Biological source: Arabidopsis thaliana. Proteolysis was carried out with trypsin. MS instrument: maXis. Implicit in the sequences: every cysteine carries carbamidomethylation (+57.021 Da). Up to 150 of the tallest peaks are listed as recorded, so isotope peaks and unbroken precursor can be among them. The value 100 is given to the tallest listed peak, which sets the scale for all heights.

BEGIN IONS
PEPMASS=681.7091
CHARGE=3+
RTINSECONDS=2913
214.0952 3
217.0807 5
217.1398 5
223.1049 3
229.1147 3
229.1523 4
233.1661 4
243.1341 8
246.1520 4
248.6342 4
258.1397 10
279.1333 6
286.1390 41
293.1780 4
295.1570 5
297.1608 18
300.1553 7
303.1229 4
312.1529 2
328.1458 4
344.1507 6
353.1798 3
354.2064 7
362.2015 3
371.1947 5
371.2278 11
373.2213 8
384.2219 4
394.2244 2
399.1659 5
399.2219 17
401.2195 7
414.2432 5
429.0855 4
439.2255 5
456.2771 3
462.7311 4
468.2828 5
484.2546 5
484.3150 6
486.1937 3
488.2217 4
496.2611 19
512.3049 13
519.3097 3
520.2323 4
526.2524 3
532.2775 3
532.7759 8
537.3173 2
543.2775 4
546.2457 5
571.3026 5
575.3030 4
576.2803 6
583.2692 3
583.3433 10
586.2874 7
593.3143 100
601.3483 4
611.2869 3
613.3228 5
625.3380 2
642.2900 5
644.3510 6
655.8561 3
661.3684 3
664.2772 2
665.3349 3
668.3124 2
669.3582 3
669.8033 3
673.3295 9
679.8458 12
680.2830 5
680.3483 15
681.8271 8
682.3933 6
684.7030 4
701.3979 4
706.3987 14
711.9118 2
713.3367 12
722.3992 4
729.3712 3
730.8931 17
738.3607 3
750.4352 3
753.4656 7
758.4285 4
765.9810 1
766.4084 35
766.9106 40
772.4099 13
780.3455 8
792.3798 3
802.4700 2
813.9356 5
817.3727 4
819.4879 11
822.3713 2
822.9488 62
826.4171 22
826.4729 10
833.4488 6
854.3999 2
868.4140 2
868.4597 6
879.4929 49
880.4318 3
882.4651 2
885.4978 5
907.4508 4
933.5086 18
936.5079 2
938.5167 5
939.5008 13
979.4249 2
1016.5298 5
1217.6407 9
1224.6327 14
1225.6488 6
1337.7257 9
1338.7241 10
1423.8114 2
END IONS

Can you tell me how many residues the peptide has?
The peptide is 18 residues long.

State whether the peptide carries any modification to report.
Negative.

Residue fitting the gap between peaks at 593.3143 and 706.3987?
The observed gap, 113.0844, agrees with the residue mass of leucine or isoleucine (L/I), 113.0841.

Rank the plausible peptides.
  GEVLLASRPWDILPPSHR (99%)

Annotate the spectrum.
| m/z | ion |
|---|---|
| 496.2611 | y4 |
| 248.6342 | y4^2+ |
| 593.3143 | y5 |
| 297.1608 | y5^2+ |
| 706.3987 | y6 |
| 819.4879 | y7 |
| 1217.6407 | y10 |
| 730.8931 | y12^2+ |
| 766.4084 | y13^2+ |
| 879.4929 | y15^2+ |
| 286.1390 | b3 |
| 399.2219 | b4 |
| 512.3049 | b5 |
| 583.3433 | b6 |
| 826.4729 | b8 |
| 1224.6327 | b11 |
| 1337.7257 | b12 |
| 669.3582 | b12^2+ |
| 575.3030 | y5-18 |
| 371.2278 | a4 |
| 484.3150 | a5 |
| 399.1659 | internal-PWD |
| 766.9106 | y13^2+ isotope |
| 1338.7241 | b12 isotope |

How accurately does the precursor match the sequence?
m/z calculated: 681.7093. Resulting error: -0.3 ppm.

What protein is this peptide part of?
Methionine--tRNA ligase, cytoplasmic (At4g13780, Q9SVN5), residues 543 to 560; the same sequence is also encoded elsewhere (other genes: 3).

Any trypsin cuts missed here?
It has none.

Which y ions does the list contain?
y4, y5, y6, y7, y10, y12, y13 and y15.